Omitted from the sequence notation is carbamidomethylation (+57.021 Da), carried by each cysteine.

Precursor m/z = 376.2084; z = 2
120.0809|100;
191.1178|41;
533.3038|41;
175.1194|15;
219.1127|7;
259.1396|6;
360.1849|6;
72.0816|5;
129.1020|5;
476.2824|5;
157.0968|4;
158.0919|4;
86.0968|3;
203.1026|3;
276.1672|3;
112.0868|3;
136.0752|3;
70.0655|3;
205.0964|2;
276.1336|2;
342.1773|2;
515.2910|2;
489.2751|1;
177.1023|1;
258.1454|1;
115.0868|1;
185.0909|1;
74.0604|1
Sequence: AFGVTTR (confidence 0.95)
Elemental formula: C33H54N10O10 | Monoisotopic mass: 750.4024 Da | Precursor error: -0.3 ppm
Fragment assignments: [(175.1194, "y1"), (276.1672, "y2"), (476.2824, "y4"), (533.3038, "y5"), (219.1127, "b2"), (276.1336, "b3"), (158.0919, "y1-17"), (259.1396, "y2-17"), (360.1849, "y3-17"), (515.2910, "y5-18"), (191.1178, "a2"), (129.1020, "int GV-28"), (157.0968, "int GV"), (177.1023, "int FG-28"), (185.0909, "int TT-18"), (203.1026, "int TT"), (205.0964, "int FG"), (258.1454, "int GVT"), (72.0816, "immonium V"), (74.0604, "immonium T"), (112.0868, "immonium R-17"), (120.0809, "immonium F")]

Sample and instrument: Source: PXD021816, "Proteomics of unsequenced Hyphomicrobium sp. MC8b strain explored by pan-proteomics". The biological source of the sample is Hyphomicrobium sp. MC8b. Experimental condition: strain: MC8b; material: cells; medium: mineral minimal medium; time: exponential phase; genome: PRJEB40967. Protease used: trypsin. MS used: Q Exactive HF.